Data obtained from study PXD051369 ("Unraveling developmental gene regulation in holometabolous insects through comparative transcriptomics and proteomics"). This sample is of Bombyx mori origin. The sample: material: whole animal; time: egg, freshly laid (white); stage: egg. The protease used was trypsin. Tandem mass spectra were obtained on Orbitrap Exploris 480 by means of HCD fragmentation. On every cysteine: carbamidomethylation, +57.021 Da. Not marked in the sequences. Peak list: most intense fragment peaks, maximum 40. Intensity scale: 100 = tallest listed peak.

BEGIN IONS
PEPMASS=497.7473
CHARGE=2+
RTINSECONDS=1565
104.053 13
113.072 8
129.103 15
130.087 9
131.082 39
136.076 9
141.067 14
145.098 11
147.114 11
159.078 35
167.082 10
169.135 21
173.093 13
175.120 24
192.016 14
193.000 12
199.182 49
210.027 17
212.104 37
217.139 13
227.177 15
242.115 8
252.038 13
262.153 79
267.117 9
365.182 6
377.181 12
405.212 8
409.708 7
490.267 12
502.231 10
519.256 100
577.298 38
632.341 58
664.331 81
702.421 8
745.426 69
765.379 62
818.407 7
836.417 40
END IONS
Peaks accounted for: 175.120 [y1 +R], 262.153 [y2 +S], 377.181 [y3 +D], 490.267 [y4 +L], 577.298 [y5 +S], 664.331 [y6 +S], 765.379 [y7 +T], 836.417 [y8 +A], 159.078 [b2 +AS], 818.407 [y8-H2O], 409.708 [y8-H2O++], 141.067 [b2-H2O], 212.104 [b3-H2O], 131.082 [a2], 145.098 [int. AT-CO], 173.093 [int. AT]
First choice: ASATSSLDSR
Certainty: 99%
Other possibilities: none in contention
Mass error: +7.4 ppm | Backbone bonds with an ion: 8 of 9 | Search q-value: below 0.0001 | Protein's organism: Bombyx mori | Precursor neutral mass: 993.480 Da